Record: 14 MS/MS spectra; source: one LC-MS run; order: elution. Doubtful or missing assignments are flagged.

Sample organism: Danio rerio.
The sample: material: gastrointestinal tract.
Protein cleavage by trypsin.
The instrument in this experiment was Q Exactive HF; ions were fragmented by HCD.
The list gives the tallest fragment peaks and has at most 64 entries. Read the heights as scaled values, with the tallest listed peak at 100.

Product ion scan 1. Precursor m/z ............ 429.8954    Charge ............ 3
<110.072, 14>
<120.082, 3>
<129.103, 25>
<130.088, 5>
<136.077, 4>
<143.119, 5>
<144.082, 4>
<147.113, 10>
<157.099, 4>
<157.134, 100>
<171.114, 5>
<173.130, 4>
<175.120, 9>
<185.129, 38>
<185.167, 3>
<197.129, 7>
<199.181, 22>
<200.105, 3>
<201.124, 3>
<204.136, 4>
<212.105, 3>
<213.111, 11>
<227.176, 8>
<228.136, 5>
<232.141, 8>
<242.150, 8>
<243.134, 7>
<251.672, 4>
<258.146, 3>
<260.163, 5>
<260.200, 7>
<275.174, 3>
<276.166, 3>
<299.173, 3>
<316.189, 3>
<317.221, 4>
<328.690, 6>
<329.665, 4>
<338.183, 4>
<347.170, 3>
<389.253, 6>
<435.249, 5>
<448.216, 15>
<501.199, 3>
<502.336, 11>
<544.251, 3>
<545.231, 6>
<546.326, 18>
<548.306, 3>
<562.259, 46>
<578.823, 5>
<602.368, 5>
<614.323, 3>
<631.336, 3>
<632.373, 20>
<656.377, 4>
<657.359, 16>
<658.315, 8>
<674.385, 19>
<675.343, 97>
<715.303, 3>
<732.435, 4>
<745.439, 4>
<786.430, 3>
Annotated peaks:
147.113  y1 +K
275.174  y2 +Q
548.306  y5 +TAT
732.435  y7 +AI
435.249  y8 2+ +H
578.823  y11 2+ +STV
129.103  y1-H2O
130.088  y1-NH3
258.146  y2-NH3
110.072  Imm-H
Match: MSTVHAITATQK
Confidence in the match: 85%

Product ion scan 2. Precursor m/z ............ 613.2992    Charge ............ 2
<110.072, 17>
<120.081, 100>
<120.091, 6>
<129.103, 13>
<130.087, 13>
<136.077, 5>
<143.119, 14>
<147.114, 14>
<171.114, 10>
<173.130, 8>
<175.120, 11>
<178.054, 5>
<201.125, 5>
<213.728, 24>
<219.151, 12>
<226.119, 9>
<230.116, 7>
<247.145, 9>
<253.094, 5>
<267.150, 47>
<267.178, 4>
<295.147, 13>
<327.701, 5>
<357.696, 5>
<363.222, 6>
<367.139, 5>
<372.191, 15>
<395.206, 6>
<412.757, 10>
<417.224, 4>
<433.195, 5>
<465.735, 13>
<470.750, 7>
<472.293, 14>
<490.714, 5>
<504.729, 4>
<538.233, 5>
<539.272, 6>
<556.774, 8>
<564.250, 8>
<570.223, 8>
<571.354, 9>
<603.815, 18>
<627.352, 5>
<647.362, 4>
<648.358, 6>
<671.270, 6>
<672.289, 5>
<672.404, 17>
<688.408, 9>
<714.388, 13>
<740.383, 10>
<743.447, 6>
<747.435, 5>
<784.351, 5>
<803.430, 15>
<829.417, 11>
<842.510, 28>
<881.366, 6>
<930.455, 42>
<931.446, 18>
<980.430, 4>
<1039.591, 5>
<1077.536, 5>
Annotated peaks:
147.114  y1 +K
627.352  y5
714.388  y6 +S
357.696  y6 2+
829.417  y7 +D
930.455  y8 +T
465.735  y8 2+
1077.536  y9 +F
539.272  y9 2+
295.147  b2 +FF
129.103  y1-H2O
130.087  y1-NH3
267.150  a2
110.072  Imm-H
120.081  Imm-F
Match: FFTDSHETIK as its M+1 isotope
Confidence in the match: 99%

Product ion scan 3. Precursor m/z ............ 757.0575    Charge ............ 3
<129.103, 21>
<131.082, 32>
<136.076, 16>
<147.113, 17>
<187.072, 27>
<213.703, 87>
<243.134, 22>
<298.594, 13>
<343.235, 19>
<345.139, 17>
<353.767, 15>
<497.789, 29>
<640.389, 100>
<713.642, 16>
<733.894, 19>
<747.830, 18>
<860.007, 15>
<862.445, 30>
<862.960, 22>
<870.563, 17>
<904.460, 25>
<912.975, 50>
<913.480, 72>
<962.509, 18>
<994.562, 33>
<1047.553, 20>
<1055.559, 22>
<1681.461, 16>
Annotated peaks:
147.113  y1 +K
343.235  y3 +PV
733.894  y12 2+
862.445  y15 2+ +GTV
912.975  y16 2+ +T
962.509  y17 2+ +V
1055.559  y19 2+ +GE
345.139  b4
129.103  y1-H2O
904.460  y16-NH3 2+
131.082  a2
136.076  Imm-Y
913.480  y16 2+ isotope
Match: GTGEVTGTVYFNQEGEKKPVK as its M+1 isotope
Confidence in the match: 90%

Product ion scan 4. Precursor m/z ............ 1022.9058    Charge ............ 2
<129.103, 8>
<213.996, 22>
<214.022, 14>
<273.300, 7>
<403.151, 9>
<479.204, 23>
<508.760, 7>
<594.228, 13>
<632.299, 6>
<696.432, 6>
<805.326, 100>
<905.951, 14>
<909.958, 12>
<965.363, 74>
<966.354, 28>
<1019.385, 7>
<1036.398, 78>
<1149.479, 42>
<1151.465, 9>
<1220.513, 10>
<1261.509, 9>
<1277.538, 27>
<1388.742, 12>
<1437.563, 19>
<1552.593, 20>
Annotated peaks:
479.204  y4
594.228  y5 +D
805.326  y7 +PN
965.363  y8 +C(+57.02)
1036.398  y9 +A
1149.479  y10 +L
1220.513  y11 +A
1277.538  y12 +G
1437.563  y13 +C(+57.02)
1552.593  y14 +D
Match: GFTGEDC(+57.02)GALAC(+57.02)PNDC(+57.02)SGR as its M+1 isotope
Confidence in the match: 99%

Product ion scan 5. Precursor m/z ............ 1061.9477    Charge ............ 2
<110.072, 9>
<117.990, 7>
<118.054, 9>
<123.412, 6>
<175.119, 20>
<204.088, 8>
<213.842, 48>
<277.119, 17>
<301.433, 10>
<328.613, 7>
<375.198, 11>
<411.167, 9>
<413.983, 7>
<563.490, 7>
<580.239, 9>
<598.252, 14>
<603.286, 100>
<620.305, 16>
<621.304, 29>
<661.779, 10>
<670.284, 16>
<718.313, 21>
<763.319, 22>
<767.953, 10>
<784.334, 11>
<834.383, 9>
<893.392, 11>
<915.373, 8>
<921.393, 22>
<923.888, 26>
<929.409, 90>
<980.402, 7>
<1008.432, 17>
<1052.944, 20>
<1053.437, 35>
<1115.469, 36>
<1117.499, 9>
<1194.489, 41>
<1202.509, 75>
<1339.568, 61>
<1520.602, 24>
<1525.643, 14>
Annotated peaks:
175.119  y1 +R
375.198  y3 +AE
603.286  y6 +GGN
718.313  y7 +N(+0.98)
929.409  y9 +PN
1115.469  y11 +GE
1202.509  y12 +S
1339.568  y13 +H
670.284  y13 2+
1525.643  y14 +W
763.319  y14 2+
923.888  y17 2+ +YSA
277.119  b2 +FE
598.252  b5 +YSA
784.334  b6 +W
921.393  b7 +H
1008.432  b8 +S
1194.489  b10 +GE
1520.602  b13 +PNN(+0.98)
661.779  y13-NH3 2+
915.373  y17-NH3 2+
580.239  b5-H2O
893.392  a7
1052.944  prec-H2O 2+
1053.437  prec-NH3 2+
110.072  Imm-H
Match: FEYSAWHSGEPNN(+0.98)GGNAER
Confidence in the match: 99%

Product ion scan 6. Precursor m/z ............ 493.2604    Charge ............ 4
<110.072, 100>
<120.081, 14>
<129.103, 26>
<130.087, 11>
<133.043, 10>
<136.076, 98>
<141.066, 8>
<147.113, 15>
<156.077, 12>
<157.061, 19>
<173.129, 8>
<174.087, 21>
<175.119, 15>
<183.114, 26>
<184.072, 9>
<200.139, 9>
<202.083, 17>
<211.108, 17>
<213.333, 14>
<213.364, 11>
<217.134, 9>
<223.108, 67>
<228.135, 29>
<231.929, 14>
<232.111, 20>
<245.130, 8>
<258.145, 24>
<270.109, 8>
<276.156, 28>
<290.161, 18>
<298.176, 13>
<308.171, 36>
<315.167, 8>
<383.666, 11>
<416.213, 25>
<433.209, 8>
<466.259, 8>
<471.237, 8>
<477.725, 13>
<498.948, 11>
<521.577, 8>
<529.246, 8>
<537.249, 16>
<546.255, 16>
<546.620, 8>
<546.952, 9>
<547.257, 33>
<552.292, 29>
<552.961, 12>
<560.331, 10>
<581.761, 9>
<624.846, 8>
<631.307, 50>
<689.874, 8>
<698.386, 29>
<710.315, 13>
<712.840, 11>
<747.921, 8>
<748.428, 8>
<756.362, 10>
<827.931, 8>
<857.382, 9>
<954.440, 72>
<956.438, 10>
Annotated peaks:
175.119  y1 +R
560.331  y9 2+
624.846  y10 2+ +E
698.386  y11 2+ +F
747.921  y12 2+ +V
498.948  y12 3+
827.931  y13 2+ +C(+57.02)
552.292  y13 3+
202.083  b2 +NS
315.167  b3 +I
689.874  y11-NH3 2+
184.072  b2-H2O
174.087  a2
110.072  Imm-H
120.081  Imm-F
133.043  Imm-C(cam)
748.428  y12 2+ isotope
Match: NSIC(+57.02)VFEHDIGRPLRR as its M+1 isotope
Confidence in the match: 90%

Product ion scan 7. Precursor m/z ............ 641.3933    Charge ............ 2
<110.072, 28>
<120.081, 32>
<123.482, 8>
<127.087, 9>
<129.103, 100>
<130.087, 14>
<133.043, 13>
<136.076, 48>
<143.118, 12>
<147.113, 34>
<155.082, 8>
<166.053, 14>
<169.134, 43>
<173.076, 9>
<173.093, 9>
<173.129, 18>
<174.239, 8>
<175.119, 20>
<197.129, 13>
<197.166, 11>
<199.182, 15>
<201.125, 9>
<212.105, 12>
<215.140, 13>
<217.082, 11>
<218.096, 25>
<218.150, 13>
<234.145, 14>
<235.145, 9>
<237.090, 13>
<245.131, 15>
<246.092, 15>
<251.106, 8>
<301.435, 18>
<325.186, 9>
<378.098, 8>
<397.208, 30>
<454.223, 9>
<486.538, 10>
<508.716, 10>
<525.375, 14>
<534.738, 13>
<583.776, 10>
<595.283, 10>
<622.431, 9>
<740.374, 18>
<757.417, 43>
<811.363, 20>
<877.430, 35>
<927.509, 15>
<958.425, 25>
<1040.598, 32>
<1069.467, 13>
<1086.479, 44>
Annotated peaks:
147.113  y1 +K
218.150  y2 +A
757.417  y7
927.509  y9 +GI
1040.598  y10 +I
525.375  b5
622.431  b6 +P
129.103  y1-H2O
130.087  y1-NH3
201.125  y2-NH3
740.374  y7-NH3
Match: KLIGIPDDVIAK
Confidence in the match: 99%

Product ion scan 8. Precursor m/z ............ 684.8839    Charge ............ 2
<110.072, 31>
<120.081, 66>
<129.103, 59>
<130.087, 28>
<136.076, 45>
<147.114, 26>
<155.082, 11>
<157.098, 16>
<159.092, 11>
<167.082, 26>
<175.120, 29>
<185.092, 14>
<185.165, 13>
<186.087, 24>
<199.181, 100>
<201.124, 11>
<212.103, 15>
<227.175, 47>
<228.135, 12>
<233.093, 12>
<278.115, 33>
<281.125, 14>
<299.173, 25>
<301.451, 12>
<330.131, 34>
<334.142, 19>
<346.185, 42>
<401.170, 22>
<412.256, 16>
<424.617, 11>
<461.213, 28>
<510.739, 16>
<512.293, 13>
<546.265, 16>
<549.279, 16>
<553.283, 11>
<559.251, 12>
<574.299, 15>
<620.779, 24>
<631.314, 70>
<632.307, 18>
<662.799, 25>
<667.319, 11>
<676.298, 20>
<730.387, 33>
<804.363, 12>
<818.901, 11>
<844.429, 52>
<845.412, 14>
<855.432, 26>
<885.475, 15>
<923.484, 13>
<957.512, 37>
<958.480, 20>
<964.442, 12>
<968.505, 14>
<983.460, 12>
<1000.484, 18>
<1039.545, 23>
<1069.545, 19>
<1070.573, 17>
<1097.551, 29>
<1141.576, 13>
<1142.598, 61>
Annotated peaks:
175.120  y1 +R
346.185  y3 +GN
461.213  y4 +N(+0.98)
574.299  y5 +I
631.314  y6 +G
730.387  y7 +V
844.429  y8 +N
957.512  y9 +L
1142.598  y11 +GQ
227.175  b2 +LI
412.256  b4 +GQ
199.181  a2
299.173  IGQ internal
Match: LIGQLNVGIN(+0.98)GNR
Confidence in the match: 98%

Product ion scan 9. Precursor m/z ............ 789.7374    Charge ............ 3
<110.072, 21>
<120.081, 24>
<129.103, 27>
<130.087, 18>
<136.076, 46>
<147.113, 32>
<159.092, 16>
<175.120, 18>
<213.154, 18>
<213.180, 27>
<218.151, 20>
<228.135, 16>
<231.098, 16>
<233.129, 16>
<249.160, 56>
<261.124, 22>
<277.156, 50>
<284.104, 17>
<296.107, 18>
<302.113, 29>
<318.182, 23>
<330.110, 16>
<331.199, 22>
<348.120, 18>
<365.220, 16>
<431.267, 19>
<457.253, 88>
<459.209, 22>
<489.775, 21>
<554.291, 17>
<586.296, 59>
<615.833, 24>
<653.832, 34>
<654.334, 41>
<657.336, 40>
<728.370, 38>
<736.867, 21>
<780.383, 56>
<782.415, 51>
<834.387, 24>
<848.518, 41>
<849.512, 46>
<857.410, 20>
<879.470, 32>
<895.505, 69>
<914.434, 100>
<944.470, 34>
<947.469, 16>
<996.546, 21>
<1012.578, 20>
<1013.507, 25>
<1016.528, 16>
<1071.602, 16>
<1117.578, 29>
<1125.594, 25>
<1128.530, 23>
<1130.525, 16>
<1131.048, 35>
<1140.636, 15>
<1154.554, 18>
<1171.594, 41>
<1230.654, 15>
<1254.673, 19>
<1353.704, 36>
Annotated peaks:
175.120  y1 +R
457.253  y4 +PQG
657.336  y6 +AE
728.370  y7 +A
857.410  y8 +E
914.434  y9 +G
1013.507  y10 +V
1128.530  y11 +D
586.296  b5
782.415  b7 +PV
895.505  b8 +I
996.546  b9 +T
1125.594  b10 +E
1353.704  b12 +LD
489.775  b9-H2O 2+
554.291  b10-H2O 2+
459.209  TELD internal
Match: RLNSDPVITELDVGEAAEPQGR as its M+1 isotope
Confidence in the match: 99%

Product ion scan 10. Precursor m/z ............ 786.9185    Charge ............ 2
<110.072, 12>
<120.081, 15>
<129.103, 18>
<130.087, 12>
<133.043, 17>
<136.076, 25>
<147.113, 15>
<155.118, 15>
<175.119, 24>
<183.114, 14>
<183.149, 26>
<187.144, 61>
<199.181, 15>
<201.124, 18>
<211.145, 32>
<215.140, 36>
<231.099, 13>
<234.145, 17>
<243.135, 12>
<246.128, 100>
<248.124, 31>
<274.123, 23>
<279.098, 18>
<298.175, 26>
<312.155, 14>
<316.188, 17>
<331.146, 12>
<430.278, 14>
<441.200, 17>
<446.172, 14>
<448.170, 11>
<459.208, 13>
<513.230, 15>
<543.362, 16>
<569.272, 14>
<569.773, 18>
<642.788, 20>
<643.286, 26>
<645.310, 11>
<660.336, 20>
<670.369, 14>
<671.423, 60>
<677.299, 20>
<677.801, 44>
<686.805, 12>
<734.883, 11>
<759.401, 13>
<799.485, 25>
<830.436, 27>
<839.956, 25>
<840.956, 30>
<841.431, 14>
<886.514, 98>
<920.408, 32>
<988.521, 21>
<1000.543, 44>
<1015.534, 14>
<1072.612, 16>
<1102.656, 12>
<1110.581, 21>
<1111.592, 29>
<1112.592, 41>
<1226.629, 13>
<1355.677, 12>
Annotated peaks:
147.113  y1 +K
660.336  y6
759.401  y7 +V
830.436  y8 +A
1000.543  y10 +GI
459.208  b4
129.103  y1-H2O
130.087  y1-NH3
312.155  b3-H2O
441.200  b4-H2O
201.124  a2
Match: DLTEIGIAVGNNDIK as its M+1 isotope
Confidence in the match: 90%

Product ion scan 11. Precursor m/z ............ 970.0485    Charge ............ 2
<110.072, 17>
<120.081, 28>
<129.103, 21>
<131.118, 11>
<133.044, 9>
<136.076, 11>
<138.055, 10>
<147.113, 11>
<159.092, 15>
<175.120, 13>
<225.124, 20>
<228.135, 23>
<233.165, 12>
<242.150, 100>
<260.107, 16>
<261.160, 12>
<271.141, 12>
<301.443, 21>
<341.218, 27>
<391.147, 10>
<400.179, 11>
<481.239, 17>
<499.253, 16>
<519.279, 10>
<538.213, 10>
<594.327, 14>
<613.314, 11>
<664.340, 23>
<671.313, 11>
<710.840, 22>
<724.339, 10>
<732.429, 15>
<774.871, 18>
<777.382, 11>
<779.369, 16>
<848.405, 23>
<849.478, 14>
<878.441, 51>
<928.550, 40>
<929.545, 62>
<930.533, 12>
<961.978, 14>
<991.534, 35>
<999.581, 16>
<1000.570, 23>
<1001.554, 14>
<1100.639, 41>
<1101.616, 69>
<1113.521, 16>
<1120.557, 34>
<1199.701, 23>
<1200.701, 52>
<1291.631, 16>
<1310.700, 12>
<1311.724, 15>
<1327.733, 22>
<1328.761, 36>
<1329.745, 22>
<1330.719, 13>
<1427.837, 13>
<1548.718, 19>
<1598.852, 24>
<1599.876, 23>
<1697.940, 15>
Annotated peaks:
147.113  y1 +K
519.279  y5
929.545  y9
1000.570  y10 +A
1101.616  y11 +T
1200.701  y12 +V
1328.761  y13 +Q
1427.837  y14 +V
1598.852  y16 +NG
1697.940  y17 +V
849.478  y17 2+
242.150  b2 +IQ
341.218  b3 +V
129.103  y1-H2O
1311.724  y13-NH3
225.124  b2-NH3
594.327  b6-NH3
271.141  VNG internal
Match: IQVNGVQVTAPVTLSN(+0.98)GIK
Confidence in the match: 60%

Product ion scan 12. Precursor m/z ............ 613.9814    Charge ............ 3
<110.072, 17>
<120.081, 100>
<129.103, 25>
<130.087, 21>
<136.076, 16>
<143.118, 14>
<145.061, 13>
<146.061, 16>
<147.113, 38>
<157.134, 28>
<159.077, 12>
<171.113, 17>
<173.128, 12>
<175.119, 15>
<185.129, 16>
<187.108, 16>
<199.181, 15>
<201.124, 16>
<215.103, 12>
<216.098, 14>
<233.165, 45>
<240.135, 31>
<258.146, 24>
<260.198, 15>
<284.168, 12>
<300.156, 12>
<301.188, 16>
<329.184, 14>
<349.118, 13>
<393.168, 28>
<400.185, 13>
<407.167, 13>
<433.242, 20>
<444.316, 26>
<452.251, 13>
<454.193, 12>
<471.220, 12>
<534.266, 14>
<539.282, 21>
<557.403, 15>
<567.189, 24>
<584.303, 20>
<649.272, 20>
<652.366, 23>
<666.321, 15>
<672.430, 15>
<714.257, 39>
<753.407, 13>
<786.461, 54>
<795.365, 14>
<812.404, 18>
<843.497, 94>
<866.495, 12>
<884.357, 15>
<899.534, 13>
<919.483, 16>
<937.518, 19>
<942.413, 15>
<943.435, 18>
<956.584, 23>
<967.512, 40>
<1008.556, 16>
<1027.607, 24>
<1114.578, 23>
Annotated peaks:
147.113  y1 +K
260.198  y2 +I
444.316  y4 +AL
557.403  y5 +I
672.430  y6 +D
786.461  y7 +N
843.497  y8 +G
956.584  y9 +L
1027.607  y10 +A
567.189  b4
714.257  b5 +F
884.357  b7 +VA
129.103  y1-H2O
130.087  y1-NH3
300.156  DIA internal
349.118  NSM(+15.99) internal
400.185  LGND internal
120.081  Imm-F
Match: W(+31.99)NSM(+15.99)FVALGNDIALIK
Confidence in the match: 85%

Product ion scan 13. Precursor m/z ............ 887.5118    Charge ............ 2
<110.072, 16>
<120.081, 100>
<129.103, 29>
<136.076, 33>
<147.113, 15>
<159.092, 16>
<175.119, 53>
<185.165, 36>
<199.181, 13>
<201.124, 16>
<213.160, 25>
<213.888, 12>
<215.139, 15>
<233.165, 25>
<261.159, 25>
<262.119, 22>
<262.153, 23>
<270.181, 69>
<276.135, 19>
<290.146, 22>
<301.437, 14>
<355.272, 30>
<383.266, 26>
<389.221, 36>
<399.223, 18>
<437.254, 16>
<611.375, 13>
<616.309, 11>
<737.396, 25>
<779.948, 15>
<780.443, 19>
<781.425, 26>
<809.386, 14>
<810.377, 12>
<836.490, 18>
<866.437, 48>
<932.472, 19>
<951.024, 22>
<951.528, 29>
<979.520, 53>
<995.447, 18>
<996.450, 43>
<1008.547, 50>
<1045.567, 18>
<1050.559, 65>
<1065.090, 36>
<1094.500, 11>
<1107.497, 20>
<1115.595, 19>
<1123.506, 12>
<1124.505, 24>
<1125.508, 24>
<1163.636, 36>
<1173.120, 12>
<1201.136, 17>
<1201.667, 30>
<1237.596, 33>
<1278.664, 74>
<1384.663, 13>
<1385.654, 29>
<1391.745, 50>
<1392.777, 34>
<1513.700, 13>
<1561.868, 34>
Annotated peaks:
175.119  y1 +R
437.254  y3 +YV
737.396  y5 +KD(+57.02)
866.437  y6 +E
979.520  y7 +L
1050.559  y8 +A
1163.636  y9 +L
1278.664  y10 +D
1391.745  y11 +L
1561.868  y13 +GL
781.425  y13 2+
213.160  b2 +LV
270.181  b3 +G
383.266  b4 +L
611.375  b6 +LD
185.165  a2
355.272  a4
399.223  GLLD internal
136.076  Imm-Y
Match: LVGLLDLALEKD(+57.02)YVR
Confidence in the match: 35%
Close rivals: LVGLLDLALEK(+57.02)DYVR, 35%
Positional isomers that this scan does not fully resolve.

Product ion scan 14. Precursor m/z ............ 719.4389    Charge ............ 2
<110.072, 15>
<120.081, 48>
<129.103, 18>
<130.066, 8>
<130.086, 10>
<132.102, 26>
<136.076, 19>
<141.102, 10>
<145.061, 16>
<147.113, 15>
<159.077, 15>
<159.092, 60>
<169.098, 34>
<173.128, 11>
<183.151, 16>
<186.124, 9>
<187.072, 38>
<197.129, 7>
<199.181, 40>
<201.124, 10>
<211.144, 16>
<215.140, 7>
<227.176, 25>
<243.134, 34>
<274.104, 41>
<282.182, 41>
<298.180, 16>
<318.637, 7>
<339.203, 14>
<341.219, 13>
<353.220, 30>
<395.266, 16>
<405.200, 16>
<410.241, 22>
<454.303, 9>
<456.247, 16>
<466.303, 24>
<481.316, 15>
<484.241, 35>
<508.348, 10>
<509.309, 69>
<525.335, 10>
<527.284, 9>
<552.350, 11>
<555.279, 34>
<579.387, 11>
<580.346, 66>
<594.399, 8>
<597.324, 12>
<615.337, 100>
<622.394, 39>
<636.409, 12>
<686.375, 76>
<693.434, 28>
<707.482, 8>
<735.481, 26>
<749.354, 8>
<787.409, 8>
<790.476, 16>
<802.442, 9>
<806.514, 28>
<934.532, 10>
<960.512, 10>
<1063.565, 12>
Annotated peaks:
132.102  y1 +L
227.176  b2 +LI
395.266  b4 +PA
508.348  b5 +L
579.387  b6 +A
636.409  b7 +G
735.481  b8 +V
806.514  b9 +A
243.134  y2-H2O
199.181  a2
707.482  a8
Match: LIPALAGVAPLSAEL as its M+3 isotope
Confidence in the match: 99%